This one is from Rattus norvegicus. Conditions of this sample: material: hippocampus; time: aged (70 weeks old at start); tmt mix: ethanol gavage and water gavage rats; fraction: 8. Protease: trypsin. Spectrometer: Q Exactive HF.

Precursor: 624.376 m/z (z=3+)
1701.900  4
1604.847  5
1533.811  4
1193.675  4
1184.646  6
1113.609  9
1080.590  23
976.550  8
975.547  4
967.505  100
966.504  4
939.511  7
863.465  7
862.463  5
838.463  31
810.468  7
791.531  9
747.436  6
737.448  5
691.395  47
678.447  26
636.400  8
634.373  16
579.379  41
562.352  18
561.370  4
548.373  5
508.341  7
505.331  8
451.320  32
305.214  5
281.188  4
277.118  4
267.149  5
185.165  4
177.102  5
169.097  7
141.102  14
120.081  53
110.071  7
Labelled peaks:
120.081 → immonium F
277.118 → int(FE)
305.214 → whole tag
451.320 → y1
505.331 → b2
561.370 → y2-H2O
562.352 → y2-NH3
579.379 → y2
634.373 → b3
678.447 → y3
691.395 → b4
791.531 → y4
810.468 → a5
838.463 → b5
939.511 → a6
967.505 → b6
1080.590 → b7
1193.675 → b8
Possible identities: {"[+304.2071]-SIEGFEILVQK[+304.2071]": 0.99}
PTMs: a TMTpro tag on the N-terminus and a TMTpro tag on K11
Backbone bonds with an ion: 9 of 10
Protein match: Myotubularin (Mtm1, Q6AXQ4)
Protein positions: 399-409
Order taken from the database: S1-I2